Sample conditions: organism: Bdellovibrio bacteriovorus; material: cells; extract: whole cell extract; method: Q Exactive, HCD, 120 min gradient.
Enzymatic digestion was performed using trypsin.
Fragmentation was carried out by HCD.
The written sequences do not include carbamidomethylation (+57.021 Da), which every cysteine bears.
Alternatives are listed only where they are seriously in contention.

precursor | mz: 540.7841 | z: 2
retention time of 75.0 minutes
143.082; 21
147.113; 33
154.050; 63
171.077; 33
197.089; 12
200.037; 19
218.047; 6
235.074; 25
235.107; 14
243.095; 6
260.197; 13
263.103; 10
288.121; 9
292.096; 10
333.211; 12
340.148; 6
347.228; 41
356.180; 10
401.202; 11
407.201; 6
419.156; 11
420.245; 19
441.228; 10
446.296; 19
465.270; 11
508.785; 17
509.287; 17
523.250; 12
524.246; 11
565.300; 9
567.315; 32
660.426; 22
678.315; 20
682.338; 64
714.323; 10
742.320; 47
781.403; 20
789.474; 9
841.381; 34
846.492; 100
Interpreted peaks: y1 147.113, b2-CH4SO 171.077, b2 235.074, y2 260.197, GET internal 288.121, b3 292.096, y3 347.228, GETL internal 401.202, y4 446.296, precursor-CH4SO(2+) 508.785, precursor-CH4SO(2+)+i 509.287, y6 660.426, y7 789.474, y8 846.492
Top candidate: SM[Oxidation]GETLVSLK, probability 99%
Calculated mass: 1079.5533 Da | Explained intensity: 42% | Cleavages seen: 7 of 9 | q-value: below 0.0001 | Taxon: Bdellovibrio bacteriovorus | Observed mass: 1079.554 Da | Stretches of unproven order: S1-M2, T5-L6